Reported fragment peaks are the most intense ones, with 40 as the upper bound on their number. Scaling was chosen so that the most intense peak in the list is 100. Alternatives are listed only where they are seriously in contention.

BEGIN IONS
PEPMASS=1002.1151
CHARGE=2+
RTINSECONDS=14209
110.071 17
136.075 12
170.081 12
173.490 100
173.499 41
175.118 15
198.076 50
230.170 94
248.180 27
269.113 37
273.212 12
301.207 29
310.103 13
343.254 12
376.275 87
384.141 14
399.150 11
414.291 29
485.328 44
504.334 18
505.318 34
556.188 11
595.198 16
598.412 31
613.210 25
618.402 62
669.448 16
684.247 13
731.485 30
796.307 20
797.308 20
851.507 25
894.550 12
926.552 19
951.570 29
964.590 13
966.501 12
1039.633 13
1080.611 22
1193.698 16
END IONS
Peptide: (+229.16)-ALALAQEILPQAPIAVR (confident, 99%)
Elemental formula: C89[13C]4H160N23[15N]O24 | Monoisotopic mass: 2002.2142 Da | Precursor mass error: +0.7 ppm | Intensity explained: 31% | Source protein: Enoyl-CoA hydratase domain containing 2 (ECHDC2, A0A5G2R939) | Observed mass: 2002.216 Da
Identified fragments: {"230.170": "intact tag", "485.328": "b3", "598.412": "b4", "301.207": "b1", "414.291": "b2", "851.507": "y8", "926.552": "b7", "669.448": "b5", "175.118": "y1", "1039.633": "b8", "964.590": "y9", "273.212": "a1"}

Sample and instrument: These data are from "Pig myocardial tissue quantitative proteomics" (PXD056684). Taxonomy: Sus scrofa domesticus. Conditions of this sample: strain: Large White; material: myocardial tissue. Proteins were cut into peptides with trypsin. Note that the data were acquired on Orbitrap Fusion with HCD fragmentation.